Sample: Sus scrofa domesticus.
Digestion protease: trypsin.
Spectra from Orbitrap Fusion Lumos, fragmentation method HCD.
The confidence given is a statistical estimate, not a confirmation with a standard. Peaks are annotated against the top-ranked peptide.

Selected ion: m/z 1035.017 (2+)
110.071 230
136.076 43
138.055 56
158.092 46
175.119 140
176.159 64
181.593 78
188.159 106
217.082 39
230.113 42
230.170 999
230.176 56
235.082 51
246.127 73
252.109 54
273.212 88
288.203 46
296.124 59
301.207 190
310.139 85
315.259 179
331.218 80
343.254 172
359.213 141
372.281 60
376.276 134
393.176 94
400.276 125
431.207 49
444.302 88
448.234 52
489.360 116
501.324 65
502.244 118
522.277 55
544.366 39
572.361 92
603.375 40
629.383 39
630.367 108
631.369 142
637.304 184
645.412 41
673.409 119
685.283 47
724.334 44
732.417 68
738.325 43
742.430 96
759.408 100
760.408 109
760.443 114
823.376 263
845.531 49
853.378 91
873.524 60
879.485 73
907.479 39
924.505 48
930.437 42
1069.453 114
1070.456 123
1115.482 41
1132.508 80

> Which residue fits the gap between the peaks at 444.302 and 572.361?
The residue matching the gap of 128.059 is glutamine (Q), residue mass 128.059.

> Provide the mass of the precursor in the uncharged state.
Applying (m/z − 1.00728) × 2 yields 2068.019 Da.

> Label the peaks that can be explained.
175.119 = y1 +R, 288.203 = y2 +L, 448.234 = y3 +C(+57.02), 343.254 = b1 +(+229.16)-I, 444.302 = b2 +T, 572.361 = b3 +Q, 673.409 = b4 +T, 760.443 = b5 +S, 873.524 = b6 +L, 158.092 = y1-NH3, 431.207 = y3-NH3, 823.376 = y6-CH4SO, 1132.508 = y9-CH4SO, 742.430 = b5-H2O, 315.259 = a1, 544.366 = a3, 645.412 = a4, 845.531 = a6, 310.139 = internal PPD, 136.076 = imm Y, 230.170 = tag ion

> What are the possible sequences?
(+229.16)-ITQTSLPPDM(+15.99)YEC(+57.02)LR (prob. 99%)
Likely co-fragmented peptide: (+229.16)-EYDSETDASSLNHC(+57.02)LQQC(+57.02)EDLK(+229.16), charge 3, m/z 1034.15; its peaks: 376.276 = y1, 489.360 = y2, 522.277 = b2, 637.304 = b3, 724.334 = b4, 853.378 = b5, 1069.453 = b7